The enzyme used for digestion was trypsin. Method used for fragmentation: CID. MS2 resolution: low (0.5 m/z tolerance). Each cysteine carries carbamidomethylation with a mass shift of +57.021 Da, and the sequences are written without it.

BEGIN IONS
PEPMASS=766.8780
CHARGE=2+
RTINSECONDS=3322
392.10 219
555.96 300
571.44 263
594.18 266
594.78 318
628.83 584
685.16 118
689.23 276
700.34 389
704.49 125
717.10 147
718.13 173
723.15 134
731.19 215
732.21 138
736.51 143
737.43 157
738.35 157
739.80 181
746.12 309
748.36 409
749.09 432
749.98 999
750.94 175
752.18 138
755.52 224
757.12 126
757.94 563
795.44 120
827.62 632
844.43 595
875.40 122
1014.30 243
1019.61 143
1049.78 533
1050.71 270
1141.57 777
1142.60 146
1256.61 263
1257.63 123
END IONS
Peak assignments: y8 = 844.43 | y11 = 1141.57 | y11^2+ = 571.44 | y12 = 1256.61 | y12^2+ = 628.83 | b3 = 392.10 | b6 = 689.23 | b7 = 746.12 | b8 = 875.40 | prec-18^2+ = 757.94 | y11 13C = 1142.60 | y12 13C = 1257.63
ID: FEDPAEGEDVLIAK 90%
Mods: none
Molecular formula: C68H105N15O25
Monoisotopic mass: 1531.7406 Da
Share of listed intensity explained: 36%
Bond coverage: 5 of 13
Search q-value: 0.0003